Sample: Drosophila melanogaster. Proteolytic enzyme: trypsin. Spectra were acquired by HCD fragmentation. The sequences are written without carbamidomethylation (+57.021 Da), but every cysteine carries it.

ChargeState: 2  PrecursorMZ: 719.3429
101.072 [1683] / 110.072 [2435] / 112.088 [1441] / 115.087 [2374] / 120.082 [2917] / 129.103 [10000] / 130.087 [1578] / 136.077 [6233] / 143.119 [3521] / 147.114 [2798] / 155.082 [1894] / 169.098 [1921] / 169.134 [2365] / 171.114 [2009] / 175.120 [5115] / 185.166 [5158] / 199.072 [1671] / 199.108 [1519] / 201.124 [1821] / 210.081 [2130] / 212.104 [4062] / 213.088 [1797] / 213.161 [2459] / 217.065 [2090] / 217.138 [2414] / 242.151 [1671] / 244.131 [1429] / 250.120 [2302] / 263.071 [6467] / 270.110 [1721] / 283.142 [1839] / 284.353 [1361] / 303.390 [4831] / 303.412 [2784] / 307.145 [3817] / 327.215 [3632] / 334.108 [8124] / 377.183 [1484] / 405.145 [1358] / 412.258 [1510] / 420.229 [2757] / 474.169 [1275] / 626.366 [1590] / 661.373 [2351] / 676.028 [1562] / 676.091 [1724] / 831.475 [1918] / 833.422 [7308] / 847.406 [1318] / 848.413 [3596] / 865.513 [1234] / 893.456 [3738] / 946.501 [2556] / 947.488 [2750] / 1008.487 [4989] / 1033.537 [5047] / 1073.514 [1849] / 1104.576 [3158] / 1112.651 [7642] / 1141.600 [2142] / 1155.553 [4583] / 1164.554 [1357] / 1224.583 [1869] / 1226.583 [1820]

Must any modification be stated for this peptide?
Yes, the peptide carries oxidation on M1.

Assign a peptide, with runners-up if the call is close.
M(ox)DAASIGDLQLCK [very strong, 99%]

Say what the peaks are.
  101.072 imm Q
  129.103 y1-18
  130.087 y1-17
  147.114 y1
  199.072 b2-64
  263.071 b2
  270.110 b3-64
  307.145 y2
  334.108 b3
  405.145 b4
  420.229 y3
  474.169 b5-18
  661.373 y5
  833.422 y7
  946.501 y8
  1033.537 y9
  1104.576 y10

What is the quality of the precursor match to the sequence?
The calculated m/z comes out at 719.3393, for an error of +5.1 ppm.

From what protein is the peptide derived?
Cathepsin D (cathD, Q7K485), residues 257 to 269.